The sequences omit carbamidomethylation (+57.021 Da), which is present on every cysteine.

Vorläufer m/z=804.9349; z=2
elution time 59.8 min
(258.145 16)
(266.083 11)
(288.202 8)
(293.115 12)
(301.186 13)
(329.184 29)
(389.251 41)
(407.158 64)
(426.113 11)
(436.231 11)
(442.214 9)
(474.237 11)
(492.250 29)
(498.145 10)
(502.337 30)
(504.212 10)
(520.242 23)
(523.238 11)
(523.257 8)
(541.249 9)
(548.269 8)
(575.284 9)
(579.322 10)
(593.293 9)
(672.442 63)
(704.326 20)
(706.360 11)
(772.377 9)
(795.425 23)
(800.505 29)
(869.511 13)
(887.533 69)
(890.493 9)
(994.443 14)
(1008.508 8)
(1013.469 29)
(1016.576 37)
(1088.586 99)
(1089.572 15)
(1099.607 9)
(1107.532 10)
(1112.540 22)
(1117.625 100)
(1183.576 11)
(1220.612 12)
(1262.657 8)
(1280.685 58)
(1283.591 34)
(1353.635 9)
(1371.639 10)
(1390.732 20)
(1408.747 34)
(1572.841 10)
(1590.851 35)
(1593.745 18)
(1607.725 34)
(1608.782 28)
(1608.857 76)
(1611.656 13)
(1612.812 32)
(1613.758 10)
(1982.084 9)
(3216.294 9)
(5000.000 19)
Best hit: SLGAYTESQGIITIR (0.65) or SLGAYTESQGLITIR (0.35)
The sequence fits with Ile and with Leu.
Measured neutral mass: 1607.855 Da
What each peak is (best match):
ion	m/z
y(2) +IR	288.20
y(3) +T	389.25
y(4) +I	502.34
y(6) +GI	672.44
y(7) +Q	800.51
y(8) +S	887.53
y(9) +E	1016.58
y(10) +T	1117.63
y(11) +Y	1280.69
y(13) +GA	1408.75
b(3) +SLG	258.15
b(4) +A	329.18
b(5) +Y	492.25
b(6) +T	593.29
b(10)	994.44
b(11) +I	1107.53
b(12) +I	1220.61
y(8)-H2O	869.51
y(10)-H2O	1099.61
y(13)-H2O	1390.73
b(5)-H2O	474.24
b(6)-H2O	575.28
b(7)-H2O	704.33
a(4)	301.19
precursor	1608.86

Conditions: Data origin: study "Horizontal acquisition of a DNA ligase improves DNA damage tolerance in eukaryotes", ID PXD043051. The sample was prepared from Adineta vaga. Sample details: material: whole animal soluble protein extract. Proteolytic enzyme: trypsin. Acquisition was done on timsTOF Pro.